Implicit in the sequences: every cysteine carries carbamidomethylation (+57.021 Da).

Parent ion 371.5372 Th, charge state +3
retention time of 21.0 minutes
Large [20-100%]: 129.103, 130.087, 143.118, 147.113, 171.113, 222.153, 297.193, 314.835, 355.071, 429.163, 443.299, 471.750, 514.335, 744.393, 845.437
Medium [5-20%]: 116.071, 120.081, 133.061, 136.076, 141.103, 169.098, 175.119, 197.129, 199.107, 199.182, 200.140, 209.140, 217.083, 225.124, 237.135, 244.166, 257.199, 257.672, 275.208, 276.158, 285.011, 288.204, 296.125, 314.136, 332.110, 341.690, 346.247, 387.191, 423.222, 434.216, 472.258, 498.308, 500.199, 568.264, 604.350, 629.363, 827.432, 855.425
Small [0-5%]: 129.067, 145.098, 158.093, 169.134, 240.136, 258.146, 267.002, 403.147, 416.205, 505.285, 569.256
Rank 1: VAPTDDAPAKK
Probability correct: 99%
Modifications: none | Formula: C48H81N13O17 | Monoisotopic mass: 1111.5873 Da | Precursor mass error: +2.2 ppm | Bonds covered: 9 of 10 | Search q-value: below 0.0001 | Taxon: Bombyx mori | Neutral mass: 1111.590 Da
Fragment matches:
143.12	a(2)+
129.10	y(1)-H2O+
171.11	b(2)+
443.30	y(4)+
845.44	y(8)+
429.16	int(PTDD)
147.11	y(1)+
471.75	y(9)++
297.19	int(PAK)
744.39	y(7)+
130.09	y(1)-NH3+
222.15	y(4)++
514.34	y(5)+
314.84	y(9)+++
275.21	y(2)+
629.36	y(6)+
199.11	int(PT)
500.20	int(PTDDA)
314.14	int(PTD)
169.10	int(AP)
141.10	int(AP-CO)
346.25	y(3)+
423.22	y(8)++
257.67	y(5)++
200.14	int(AK)
296.13	int(PTD-H2O)
257.20	y(2)-H2O+
332.11	int(TDD)
827.43	y(8)-H2O+
217.08	int(TD)
403.15	int(TDDA)
240.14	int(APA)

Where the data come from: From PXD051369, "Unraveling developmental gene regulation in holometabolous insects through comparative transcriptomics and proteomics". The sample analysed here came from Bombyx mori. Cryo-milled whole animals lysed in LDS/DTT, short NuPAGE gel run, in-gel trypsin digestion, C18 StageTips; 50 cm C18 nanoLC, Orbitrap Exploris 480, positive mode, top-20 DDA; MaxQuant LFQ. Conditions of this sample: material: whole animal; time: pupa, day 3 post-pupation; stage: pupa. Proteolysis was carried out with trypsin. Mass spectrometer Orbitrap Exploris 480, fragmentation HCD.